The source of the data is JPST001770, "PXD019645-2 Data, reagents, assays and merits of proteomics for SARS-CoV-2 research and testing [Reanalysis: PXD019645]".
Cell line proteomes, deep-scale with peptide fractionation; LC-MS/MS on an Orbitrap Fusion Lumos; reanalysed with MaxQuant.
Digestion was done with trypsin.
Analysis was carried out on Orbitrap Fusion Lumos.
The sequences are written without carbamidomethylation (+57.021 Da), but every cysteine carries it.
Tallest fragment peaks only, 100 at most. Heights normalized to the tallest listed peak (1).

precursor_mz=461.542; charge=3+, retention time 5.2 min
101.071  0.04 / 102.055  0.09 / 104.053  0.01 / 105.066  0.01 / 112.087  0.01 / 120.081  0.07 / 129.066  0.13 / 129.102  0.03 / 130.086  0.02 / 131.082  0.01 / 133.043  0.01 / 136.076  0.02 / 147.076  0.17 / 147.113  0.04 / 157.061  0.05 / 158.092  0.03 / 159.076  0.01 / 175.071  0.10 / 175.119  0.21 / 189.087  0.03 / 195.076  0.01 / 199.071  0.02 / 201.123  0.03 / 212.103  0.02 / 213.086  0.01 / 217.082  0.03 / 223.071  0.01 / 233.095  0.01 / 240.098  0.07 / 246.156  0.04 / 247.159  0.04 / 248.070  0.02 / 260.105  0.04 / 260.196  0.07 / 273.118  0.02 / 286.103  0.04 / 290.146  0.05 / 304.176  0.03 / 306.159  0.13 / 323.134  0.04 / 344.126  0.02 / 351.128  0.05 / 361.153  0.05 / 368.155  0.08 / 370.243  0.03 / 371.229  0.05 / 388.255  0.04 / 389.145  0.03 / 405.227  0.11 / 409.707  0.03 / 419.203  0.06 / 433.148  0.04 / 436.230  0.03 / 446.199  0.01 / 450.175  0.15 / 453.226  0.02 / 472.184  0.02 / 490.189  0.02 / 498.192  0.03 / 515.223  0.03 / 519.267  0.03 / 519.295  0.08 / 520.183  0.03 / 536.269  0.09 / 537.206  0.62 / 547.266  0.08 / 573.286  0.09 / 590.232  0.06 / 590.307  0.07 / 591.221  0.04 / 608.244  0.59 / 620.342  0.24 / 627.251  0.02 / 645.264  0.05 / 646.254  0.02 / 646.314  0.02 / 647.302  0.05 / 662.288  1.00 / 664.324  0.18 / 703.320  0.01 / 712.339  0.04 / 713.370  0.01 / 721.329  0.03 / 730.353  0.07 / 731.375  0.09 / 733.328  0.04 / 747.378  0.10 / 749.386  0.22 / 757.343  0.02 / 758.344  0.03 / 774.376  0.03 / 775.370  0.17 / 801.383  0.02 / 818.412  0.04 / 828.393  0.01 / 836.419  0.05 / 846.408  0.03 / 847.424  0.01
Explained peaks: {"y1 +R": 175.119, "y2 +D": 290.146, "y3 +C": 450.175, "y4 +S": 537.206, "y5 +A": 608.244, "y6 +L": 721.329, "b2 +FR": 304.176, "b3 +D": 419.203, "b4 +Q": 547.266, "b5 +D": 662.288, "b6 +L": 775.370, "b7 +A": 846.408, "y1-NH3": 158.092, "y2-NH3": 273.118, "y3-NH3": 433.148, "y4-NH3": 520.183, "y4-H2O++": 260.105, "y5-H2O": 590.232, "y5-NH3": 591.221, "y6-H2O": 703.320, "b5-NH3": 645.264, "b5-NH3++": 323.134, "b6-NH3": 758.344, "b7-H2O": 828.393, "a4": 519.267, "a6": 747.378, "a7": 818.412, "internal-AS-CO": 131.082, "internal-AS": 159.076, "internal-SC": 248.070, "internal-RDQD": 515.223, "Imm-Q": 101.071, "Imm-R-NH3": 112.087, "Imm-F": 120.081, "Imm-C(cam)": 133.043}
What it could be:
  FRDQDLASCDR | 99%
Modifications: only the fixed ones | Formula: C55H87N19O21S | Calculated monoisotopic mass: 1381.6045 Da | Backbone bonds with an ion: 9 of 10 | Order not fixed by the main ion series: F1-R2